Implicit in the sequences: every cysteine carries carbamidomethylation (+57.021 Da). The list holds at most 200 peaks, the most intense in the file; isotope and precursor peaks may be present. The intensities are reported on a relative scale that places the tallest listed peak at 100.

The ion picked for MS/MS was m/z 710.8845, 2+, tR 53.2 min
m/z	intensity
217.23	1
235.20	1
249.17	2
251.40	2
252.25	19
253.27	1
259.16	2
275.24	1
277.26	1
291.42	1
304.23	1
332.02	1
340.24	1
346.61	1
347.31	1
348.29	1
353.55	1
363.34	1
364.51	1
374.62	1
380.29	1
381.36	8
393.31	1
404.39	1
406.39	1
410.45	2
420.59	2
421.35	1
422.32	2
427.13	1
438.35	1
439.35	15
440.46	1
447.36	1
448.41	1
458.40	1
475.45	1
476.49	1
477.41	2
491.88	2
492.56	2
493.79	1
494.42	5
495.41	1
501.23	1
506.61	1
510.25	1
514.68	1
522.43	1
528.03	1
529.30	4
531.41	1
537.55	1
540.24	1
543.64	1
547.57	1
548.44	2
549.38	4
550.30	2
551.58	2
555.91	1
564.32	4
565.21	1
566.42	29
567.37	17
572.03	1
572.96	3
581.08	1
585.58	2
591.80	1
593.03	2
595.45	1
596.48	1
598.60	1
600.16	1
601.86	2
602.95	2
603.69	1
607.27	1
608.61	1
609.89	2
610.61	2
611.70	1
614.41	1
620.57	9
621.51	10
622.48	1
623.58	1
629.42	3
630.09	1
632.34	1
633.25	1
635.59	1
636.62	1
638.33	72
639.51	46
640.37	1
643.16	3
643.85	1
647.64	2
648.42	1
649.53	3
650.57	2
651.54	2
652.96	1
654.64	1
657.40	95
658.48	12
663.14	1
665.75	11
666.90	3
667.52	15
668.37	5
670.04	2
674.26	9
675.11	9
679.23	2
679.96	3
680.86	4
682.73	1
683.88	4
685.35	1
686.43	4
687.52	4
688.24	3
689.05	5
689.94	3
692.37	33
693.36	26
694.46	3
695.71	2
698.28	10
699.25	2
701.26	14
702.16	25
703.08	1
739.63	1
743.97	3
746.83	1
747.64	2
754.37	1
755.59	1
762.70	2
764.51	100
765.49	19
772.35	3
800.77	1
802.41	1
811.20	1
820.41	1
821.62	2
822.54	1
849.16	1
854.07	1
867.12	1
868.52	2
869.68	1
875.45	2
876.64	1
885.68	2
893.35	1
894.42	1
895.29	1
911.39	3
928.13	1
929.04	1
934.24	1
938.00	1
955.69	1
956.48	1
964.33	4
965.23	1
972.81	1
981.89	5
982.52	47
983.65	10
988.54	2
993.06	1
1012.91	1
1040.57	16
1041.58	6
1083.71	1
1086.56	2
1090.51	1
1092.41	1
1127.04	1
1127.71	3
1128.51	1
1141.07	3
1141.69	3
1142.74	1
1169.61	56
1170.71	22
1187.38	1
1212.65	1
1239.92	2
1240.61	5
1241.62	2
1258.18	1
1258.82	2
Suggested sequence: YLR[Label:13C(6)]PLDFEEAR[Label:13C(6)] (almost certain)
Modifications: a heavy SILAC label on R3 and a heavy SILAC label on R11; Elemental formula: C52[13C]12H97N17O19; Explained intensity: 48%; Bonds covered: 8 of 10; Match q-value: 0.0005; From protein: KIF-binding protein (Kifbp, Q6ZPU9); Residues: 379-389; Organism: Mus musculus; Measured neutral mass: 1419.754 Da; Order taken from the database: P4-L5, F7-E8
Peak assignments:
- b6, 764.51
- y5, 657.40
- b9, 1169.61
- y8, 982.52
- p-H2O++, 702.16
- b9 M+1, 1170.71
- y2, 252.25
- b6 M+1, 765.49
- b8, 1040.57
- b3, 439.35
- y5 M+1, 658.48
- a5, 621.51
- y8 M+1, 983.65
- y10-H2O++, 620.57
- y3, 381.36
- b8 M+1, 1041.58
- b10, 1240.61
- a9, 1141.69
- b5, 649.53
- y10++, 629.42
- y9-NH3, 1127.71
- y9++, 572.96
- y6, 772.35
- a2, 249.17
- b3-NH3, 422.32
- b10 M+1, 1241.62
- b3 M+1, 440.46

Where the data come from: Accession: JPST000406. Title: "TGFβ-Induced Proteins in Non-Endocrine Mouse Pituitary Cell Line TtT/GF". The biological source of the sample is Mus musculus. The sample: strain: TtT/GF; material: cultured cells; silac mix: vehicle (light) and SB431542 TGFβ receptor I inhibitor (heavy); fraction: fraction 5. Proteolytic enzyme: trypsin. The instrument in this experiment was LTQ Orbitrap. Fragment masses are of low resolution, good to about 0.5 m/z.